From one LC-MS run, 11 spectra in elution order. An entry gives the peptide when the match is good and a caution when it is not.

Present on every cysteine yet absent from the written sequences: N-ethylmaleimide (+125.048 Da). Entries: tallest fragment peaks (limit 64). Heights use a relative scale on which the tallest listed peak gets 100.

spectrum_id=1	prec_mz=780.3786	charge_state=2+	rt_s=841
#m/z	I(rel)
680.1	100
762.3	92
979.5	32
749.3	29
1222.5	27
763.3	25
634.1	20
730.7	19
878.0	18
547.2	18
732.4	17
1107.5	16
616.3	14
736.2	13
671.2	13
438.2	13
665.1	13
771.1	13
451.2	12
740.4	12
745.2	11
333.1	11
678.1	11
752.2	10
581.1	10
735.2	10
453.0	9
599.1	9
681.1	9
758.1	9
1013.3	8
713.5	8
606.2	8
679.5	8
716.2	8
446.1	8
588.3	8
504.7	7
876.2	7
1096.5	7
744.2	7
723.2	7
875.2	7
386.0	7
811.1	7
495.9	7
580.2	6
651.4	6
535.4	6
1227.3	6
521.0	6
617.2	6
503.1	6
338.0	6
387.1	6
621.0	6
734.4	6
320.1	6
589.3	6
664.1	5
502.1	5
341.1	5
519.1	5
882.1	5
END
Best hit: VTHDQTEAMTLGTR
Confidence in the match: 99%
Identified fragments: 320.1 -> b3-H2O, 333.1 -> y3, 338.0 -> b3, 446.1 -> y4, 453.0 -> b4, 547.2 -> y5, 581.1 -> b5, 665.1 -> b6-NH3, 671.2 -> y12-H2O^2+, 680.1 -> y12^2+, 730.7 -> y13^2+, 749.3 -> y7, 771.1 -> precursor-H2O^2+, 811.1 -> b7, 979.5 -> y9, 1013.3 -> b9, 1096.5 -> b10-H2O, 1107.5 -> y10, 1222.5 -> y11

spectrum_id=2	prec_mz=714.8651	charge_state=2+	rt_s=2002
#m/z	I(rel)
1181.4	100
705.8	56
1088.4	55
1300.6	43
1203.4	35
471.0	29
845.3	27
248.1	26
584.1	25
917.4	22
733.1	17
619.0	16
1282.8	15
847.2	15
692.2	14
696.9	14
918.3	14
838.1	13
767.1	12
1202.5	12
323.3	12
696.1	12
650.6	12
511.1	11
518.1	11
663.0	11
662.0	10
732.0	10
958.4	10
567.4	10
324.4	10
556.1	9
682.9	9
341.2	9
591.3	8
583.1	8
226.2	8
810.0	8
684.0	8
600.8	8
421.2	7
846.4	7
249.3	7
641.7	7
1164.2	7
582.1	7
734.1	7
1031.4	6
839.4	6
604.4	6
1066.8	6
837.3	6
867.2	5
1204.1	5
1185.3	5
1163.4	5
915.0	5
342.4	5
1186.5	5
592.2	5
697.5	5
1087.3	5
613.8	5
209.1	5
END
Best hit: KPDGIALAACDTK selected as M+1
Confidence in the match: 99%
Identified fragments: 209.1 -> b2-NH3, 226.2 -> b2, 248.1 -> y2, 323.3 -> b3-H2O, 341.2 -> b3, 511.1 -> b5, 591.3 -> y4, 650.6 -> y12^2+, 662.0 -> y5, 733.1 -> y6, 734.1 -> y6 M+1, 837.3 -> b9, 917.4 -> y8, 918.3 -> y8 M+1, 1087.3 -> y10, 1163.4 -> b11-NH3, 1185.3 -> y11-NH3, 1202.5 -> y11

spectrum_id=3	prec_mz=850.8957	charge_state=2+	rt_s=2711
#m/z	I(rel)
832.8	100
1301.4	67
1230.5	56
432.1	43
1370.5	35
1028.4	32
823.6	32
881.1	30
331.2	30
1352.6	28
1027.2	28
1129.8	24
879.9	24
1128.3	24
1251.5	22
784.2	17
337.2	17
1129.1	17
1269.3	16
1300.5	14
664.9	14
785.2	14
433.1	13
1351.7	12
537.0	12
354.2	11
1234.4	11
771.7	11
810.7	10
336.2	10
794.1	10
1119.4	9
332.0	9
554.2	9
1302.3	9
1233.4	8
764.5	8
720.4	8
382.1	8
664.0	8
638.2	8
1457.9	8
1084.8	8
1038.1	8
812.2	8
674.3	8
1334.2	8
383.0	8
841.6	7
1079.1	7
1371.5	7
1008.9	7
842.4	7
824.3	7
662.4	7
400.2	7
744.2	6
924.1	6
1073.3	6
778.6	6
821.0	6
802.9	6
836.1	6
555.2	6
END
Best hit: ENGVATTFSETMTPSK selected as M+1
Confidence in the match: 85%
Identified fragments: 331.2 -> y3, 382.1 -> b4-H2O, 400.2 -> b4, 432.1 -> y4, 433.1 -> y4 M+1, 554.2 -> b6-H2O, 664.0 -> y6, 1027.2 -> y9, 1119.4 -> b11-H2O, 1128.3 -> y10, 1129.1 -> y10 M+1, 1251.5 -> b12-NH3, 1300.5 -> y12

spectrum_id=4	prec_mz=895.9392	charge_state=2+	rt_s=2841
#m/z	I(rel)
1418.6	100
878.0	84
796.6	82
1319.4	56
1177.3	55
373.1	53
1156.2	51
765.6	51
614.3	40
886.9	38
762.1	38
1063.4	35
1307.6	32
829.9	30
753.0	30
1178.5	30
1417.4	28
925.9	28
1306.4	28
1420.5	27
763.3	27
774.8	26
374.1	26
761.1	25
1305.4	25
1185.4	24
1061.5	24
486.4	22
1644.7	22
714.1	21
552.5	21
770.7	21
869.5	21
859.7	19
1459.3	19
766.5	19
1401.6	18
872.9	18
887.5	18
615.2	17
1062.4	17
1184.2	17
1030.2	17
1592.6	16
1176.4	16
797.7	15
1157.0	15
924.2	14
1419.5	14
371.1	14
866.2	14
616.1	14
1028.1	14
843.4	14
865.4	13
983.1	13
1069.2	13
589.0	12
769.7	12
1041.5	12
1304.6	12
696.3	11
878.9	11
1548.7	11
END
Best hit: NQQLEDHYFGAIPTR selected as M+2
Confidence in the match: 99%
Identified fragments: 371.1 -> b3, 373.1 -> y3, 614.3 -> y6, 615.2 -> y6 M+1, 865.4 -> b7, 886.9 -> precursor-NH3^2+, 1061.5 -> y9, 1062.4 -> y9 M+1, 1176.4 -> y10, 1305.4 -> y11, 1401.6 -> y12-NH3, 1418.6 -> y12, 1419.5 -> y12 M+1

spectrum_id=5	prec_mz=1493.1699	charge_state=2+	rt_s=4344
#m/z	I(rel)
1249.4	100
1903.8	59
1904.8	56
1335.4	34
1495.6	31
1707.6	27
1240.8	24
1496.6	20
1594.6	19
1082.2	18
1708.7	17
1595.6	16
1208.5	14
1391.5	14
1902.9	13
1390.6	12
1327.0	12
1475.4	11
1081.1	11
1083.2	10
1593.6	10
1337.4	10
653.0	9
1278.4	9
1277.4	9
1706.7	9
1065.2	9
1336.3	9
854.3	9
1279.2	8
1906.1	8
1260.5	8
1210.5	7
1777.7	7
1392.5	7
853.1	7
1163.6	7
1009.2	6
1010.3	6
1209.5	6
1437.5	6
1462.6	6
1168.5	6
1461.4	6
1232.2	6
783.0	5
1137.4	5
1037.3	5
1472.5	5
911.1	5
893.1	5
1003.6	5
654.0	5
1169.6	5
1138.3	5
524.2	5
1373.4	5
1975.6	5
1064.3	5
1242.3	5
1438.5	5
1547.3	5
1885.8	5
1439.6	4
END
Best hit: WEGDGNGHCPVLVGTQ(+0.98)AQVQEEYEGR selected as M+1
Confidence in the match: 40%
Next best: WEGDGNGHCPVLVGTQAQVQ(+0.98)EEYEGR selected as M+1 - 25%; WEGDGNGHCPVLVGTQAQ(+0.98)VQEEYEGR selected as M+1 - 15%; WEGDGN(+0.98)GHCPVLVGTQAQVQEEYEGR selected as M+1 - 5%
Identified fragments for the first candidate: 524.2 -> y4, 653.0 -> y5, 654.0 -> y5 M+1, 853.1 -> b8, 854.3 -> y15^2+, 1009.2 -> y8, 1064.3 -> b9-NH3, 1081.1 -> b9, 1137.4 -> y9, 1138.3 -> y9 M+1, 1163.6 -> y20^2+, 1208.5 -> y10, 1209.5 -> y10 M+1, 1249.4 -> y22^2+ or a11, 1260.5 -> b11-NH3, 1277.4 -> b11, 1278.4 -> b11 M+1, 1335.4 -> y24^2+, 1337.4 -> y11, 1373.4 -> b12-NH3, 1390.6 -> b12, 1472.5 -> b13-NH3, 1495.6 -> y13, 1496.6 -> y13 M+1, 1594.6 -> y14, 1595.6 -> y14 M+1, 1707.6 -> y15, 1708.7 -> y15 M+1, 1885.8 -> y17-H2O, 1903.8 -> y17, 1904.8 -> y17 M+1, 1975.6 -> b18

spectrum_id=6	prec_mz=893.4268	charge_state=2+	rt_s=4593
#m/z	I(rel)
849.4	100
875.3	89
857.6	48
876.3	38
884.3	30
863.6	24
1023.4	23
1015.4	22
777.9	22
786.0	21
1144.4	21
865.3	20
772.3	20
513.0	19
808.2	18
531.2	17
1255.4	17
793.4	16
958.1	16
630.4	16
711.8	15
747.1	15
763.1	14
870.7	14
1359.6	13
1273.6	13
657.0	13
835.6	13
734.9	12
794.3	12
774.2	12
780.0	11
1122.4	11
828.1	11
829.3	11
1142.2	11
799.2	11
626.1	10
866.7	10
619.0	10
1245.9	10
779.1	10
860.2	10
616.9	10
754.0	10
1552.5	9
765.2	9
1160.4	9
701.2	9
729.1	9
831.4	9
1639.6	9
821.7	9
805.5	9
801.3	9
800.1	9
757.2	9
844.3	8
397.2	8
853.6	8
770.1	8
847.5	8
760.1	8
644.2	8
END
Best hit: AVGAQNTEGWDFLYSK
Confidence in the match: 99%
Identified fragments: 397.2 -> y3, 513.0 -> a6, 657.0 -> y5, 772.3 -> y6, 780.0 -> y13^2+, 808.2 -> y14^2+, 828.1 -> b9, 857.6 -> y15^2+, 884.3 -> precursor-H2O^2+, 958.1 -> y7, 1015.4 -> y8, 1144.4 -> y9, 1359.6 -> y11, 1552.5 -> b14, 1639.6 -> b15

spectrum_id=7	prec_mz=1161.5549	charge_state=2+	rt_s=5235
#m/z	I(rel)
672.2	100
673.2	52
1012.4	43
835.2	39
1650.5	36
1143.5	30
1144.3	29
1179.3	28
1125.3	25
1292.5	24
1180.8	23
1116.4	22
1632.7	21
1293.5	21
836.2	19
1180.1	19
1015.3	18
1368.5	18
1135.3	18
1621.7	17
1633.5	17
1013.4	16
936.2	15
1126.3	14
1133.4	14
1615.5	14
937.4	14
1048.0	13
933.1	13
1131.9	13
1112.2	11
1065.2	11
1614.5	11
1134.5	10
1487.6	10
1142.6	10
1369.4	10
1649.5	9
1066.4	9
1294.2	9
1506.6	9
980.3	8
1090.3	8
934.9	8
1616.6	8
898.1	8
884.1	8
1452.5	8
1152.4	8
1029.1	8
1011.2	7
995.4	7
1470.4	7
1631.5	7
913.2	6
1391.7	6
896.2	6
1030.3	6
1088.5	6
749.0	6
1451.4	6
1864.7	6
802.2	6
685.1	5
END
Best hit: QVETNEDN(+0.98)VINETYPLWTR
Confidence in the match: 80%
Next best: QVETN(+0.98)EDNVINETYPLWTR - 5%
Identified fragments for the first candidate: 672.2 -> y5, 673.2 -> y5 M+1, 802.2 -> y13-H2O^2+, 835.2 -> y6, 836.2 -> y6 M+1, 913.2 -> b8-H2O, 933.1 -> y15^2+, 936.2 -> y7, 1012.4 -> b9-H2O, 1013.4 -> b9-H2O M+1, 1048.0 -> y17^2+, 1065.2 -> y8, 1066.4 -> y8 M+1, 1088.5 -> y18-H2O^2+, 1125.3 -> b10-H2O, 1143.5 -> b10, 1152.4 -> precursor-H2O^2+, 1179.3 -> y9, 1292.5 -> y10, 1293.5 -> y10 M+1, 1368.5 -> b12-H2O, 1391.7 -> y11, 1470.4 -> b13-NH3, 1487.6 -> b13, 1506.6 -> y12, 1621.7 -> y13, 1632.7 -> b14-H2O, 1650.5 -> b14, 1864.7 -> y15

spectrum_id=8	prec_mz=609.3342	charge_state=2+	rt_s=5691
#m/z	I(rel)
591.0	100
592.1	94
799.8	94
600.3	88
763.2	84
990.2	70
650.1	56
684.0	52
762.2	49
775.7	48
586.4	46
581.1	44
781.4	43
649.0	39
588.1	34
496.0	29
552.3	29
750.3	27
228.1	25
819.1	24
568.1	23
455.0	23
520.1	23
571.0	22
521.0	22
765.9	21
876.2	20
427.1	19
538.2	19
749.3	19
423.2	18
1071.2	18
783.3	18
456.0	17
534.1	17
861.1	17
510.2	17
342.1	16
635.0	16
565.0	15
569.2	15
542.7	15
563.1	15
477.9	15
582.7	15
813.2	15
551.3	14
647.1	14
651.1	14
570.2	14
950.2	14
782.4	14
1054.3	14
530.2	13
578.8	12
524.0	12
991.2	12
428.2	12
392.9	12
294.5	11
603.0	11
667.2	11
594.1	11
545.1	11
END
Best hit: LNNLLEEMLK selected as M+1
Confidence in the match: 65%
Identified fragments: 228.1 -> b2, 342.1 -> b3, 427.1 -> a4, 455.0 -> b4, 520.1 -> y4, 552.3 -> y9^2+, 568.1 -> b5, 649.0 -> y5, 762.2 -> y6

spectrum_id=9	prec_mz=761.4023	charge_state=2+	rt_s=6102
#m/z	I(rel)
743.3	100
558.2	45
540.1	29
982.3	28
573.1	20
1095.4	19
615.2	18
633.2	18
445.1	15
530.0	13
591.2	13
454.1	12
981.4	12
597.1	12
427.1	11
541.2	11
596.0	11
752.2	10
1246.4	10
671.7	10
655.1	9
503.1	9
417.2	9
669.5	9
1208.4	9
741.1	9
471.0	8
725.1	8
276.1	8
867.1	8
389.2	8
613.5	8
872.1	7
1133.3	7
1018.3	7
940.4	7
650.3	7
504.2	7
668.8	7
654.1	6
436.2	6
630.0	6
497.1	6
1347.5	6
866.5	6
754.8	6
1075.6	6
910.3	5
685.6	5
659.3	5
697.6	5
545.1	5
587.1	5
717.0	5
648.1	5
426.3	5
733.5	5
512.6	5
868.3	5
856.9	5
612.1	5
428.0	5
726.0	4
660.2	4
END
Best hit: AIEILDDTFNLTR selected as M+1
Confidence in the match: 98%
Identified fragments: 276.1 -> y2, 389.2 -> y3, 427.1 -> b4, 503.1 -> y4, 540.1 -> b5, 541.2 -> b5 M+1, 633.2 -> y5-NH3, 650.3 -> y5, 655.1 -> b6, 668.8 -> y11^2+, 725.1 -> y12^2+, 866.5 -> y7, 981.4 -> y8, 1018.3 -> b9

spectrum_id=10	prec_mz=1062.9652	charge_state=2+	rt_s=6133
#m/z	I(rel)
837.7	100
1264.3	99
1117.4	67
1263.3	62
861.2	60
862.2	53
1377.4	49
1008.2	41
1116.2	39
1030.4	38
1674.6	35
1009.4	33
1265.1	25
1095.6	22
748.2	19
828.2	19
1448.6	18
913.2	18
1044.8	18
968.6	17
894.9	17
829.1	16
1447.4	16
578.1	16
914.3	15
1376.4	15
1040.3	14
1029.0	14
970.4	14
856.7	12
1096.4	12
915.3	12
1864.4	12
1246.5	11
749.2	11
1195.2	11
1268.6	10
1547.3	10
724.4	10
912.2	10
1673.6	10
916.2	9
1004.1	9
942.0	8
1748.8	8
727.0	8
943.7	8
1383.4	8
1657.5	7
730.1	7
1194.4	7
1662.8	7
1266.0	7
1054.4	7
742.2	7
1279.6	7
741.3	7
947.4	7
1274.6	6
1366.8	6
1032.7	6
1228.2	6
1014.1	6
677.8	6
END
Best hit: GMFDPEAIFSSNSYTSEGGK selected as M+1
Confidence in the match: 95%
Identified fragments: 578.1 -> y6, 724.4 -> y14^2+, 730.1 -> b7-H2O, 741.3 -> y7, 748.2 -> b7, 749.2 -> b7 M+1, 828.2 -> y8, 837.7 -> y16^2+, 861.2 -> b8, 894.9 -> y17^2+, 1008.2 -> b9, 1009.4 -> b9 M+1, 1116.2 -> y11, 1263.3 -> y12, 1376.4 -> y13, 1383.4 -> b13, 1447.4 -> y14, 1673.6 -> y16

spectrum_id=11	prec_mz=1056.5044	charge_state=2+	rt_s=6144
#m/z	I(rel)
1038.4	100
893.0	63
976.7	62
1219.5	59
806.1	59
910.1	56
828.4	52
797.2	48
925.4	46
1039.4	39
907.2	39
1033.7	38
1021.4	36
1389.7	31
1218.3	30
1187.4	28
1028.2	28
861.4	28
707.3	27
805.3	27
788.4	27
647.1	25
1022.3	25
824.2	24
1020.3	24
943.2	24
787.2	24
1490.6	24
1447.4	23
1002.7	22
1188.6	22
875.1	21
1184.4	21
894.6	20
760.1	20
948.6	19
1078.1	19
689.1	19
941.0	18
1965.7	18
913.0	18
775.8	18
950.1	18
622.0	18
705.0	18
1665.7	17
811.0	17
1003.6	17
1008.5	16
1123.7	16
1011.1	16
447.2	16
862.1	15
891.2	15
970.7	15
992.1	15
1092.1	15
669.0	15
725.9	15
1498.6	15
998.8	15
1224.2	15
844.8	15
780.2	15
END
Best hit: DDYEVTGLELDTLAETAQK selected as M+1
Confidence in the match: 99%
Identified fragments: 447.2 -> y4, 622.0 -> b5, 647.1 -> y6, 705.0 -> b6-H2O, 760.1 -> y7, 780.2 -> b7, 861.4 -> y8, 875.1 -> b8-H2O, 893.0 -> b8, 941.0 -> y17^2+, 976.7 -> y9, 1218.3 -> y11

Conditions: The proteins had been digested by trypsin. Recorded with CID fragmentation (instrument: Orbitrap Fusion Lumos). Fragment masses are of low resolution, good to about 0.5 m/z.